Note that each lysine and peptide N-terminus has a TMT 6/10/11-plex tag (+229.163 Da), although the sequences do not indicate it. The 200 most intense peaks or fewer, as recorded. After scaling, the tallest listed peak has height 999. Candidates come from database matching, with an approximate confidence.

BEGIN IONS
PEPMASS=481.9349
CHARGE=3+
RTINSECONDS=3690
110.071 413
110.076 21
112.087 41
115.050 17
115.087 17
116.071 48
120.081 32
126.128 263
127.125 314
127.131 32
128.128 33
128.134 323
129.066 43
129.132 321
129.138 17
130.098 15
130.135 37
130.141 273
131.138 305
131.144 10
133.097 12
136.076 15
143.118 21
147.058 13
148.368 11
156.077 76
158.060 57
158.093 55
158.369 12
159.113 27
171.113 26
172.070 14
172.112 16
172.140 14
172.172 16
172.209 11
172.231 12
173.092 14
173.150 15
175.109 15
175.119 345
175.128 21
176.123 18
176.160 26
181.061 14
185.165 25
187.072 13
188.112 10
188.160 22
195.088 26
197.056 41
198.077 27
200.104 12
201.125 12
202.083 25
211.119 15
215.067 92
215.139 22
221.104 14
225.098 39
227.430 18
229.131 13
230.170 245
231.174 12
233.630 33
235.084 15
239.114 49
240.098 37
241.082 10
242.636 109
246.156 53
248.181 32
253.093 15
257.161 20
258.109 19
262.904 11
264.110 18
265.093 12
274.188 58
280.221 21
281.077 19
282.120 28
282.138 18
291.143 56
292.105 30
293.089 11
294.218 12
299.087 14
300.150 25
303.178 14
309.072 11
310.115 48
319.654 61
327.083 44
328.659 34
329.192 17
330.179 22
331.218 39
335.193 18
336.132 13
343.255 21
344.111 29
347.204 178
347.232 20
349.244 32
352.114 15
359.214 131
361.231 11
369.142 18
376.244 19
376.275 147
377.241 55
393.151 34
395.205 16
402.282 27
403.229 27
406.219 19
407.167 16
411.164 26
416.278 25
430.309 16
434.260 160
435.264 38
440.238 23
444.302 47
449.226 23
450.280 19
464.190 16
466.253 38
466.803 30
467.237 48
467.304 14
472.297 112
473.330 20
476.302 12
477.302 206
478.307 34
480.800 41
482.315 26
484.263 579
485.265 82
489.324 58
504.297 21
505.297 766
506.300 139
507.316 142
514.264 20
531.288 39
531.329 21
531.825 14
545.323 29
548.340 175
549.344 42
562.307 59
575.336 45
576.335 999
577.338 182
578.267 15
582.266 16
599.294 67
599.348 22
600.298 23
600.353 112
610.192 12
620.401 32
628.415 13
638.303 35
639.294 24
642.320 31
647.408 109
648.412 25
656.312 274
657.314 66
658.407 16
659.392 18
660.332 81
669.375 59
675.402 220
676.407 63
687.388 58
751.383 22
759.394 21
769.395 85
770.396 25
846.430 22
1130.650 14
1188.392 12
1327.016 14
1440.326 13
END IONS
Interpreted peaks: 175.119 y1 +R, 246.156 y2 +A, 347.204 y3 +T, 484.263 y4 +H, 242.636 y4 2+, 599.294 y5 +N(+0.98), 300.150 y5 2+, 656.312 y6 +G, 328.659 y6 2+, 769.395 y7 +L, 377.241 b1 +F, 434.260 b2 +G, 505.297 b3 +A, 576.335 b4 +A, 675.402 b5 +V, 158.093 y1-NH3, 229.131 y2-NH3, 329.192 y3-H2O, 330.179 y3-NH3, 466.253 y4-H2O, 467.237 y4-NH3, 233.630 y4-H2O 2+, 582.266 y5-NH3, 291.143 y5-H2O 2+, 638.303 y6-H2O, 319.654 y6-H2O 2+, 751.383 y7-H2O, 349.244 a1, 477.302 a3, 548.340 a4, 647.408 a5, 129.066 int GA, 143.118 int AV-CO, 171.113 int AV, 173.092 int TA, 200.104 int GAA, 211.119 int HT-CO, 221.104 int HT-H2O, 225.098 int N(+0.98)H-CO, 239.114 int HT, 253.093 int N(+0.98)H, 310.115 int GN(+0.98)H, 411.164 int GN(+0.98)HT, 110.071 immonium H, 112.087 immonium R-NH3, 120.081 immonium F, 230.170 whole tag, 126.128 tag reporter, 127.125 tag reporter, 127.131 tag reporter, 128.128 tag reporter, 128.134 tag reporter, 129.132 tag reporter, 129.138 tag reporter, 130.135 tag reporter, 130.141 tag reporter, 131.138 tag reporter, 131.144 tag reporter, 176.123 y1 iso1, 231.174 whole tag iso1, 435.264 b2 iso1, 478.307 a3 iso1, 485.265 y4 iso1, 506.300 b3 iso1, 549.344 a4 iso1, 577.338 b4 iso1, 600.298 y5 iso1, 648.412 a5 iso1, 657.314 y6 iso1, 676.407 b5 iso1, 770.396 y7 iso1
Peptide matches:
1) FGAAVLGN(+0.98)HTAR, very high, 99%
Chemical formula: C61[13C]4H103N18[15N]O18
Precursor error: -0.3 ppm
Matched intensity: 72%
Bond coverage: 11 of 11
Precursor neutral mass: 1442.783 Da
Order not shown by the fragments: none

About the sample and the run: Sample origin: Homo sapiens. Sample details: strain: HUDEP2; material: cells; mixed conditions: wild type and HBB knockout. enzyme=trypsin. Precursors were fragmented using HCD; instrument: LTQ Orbitrap.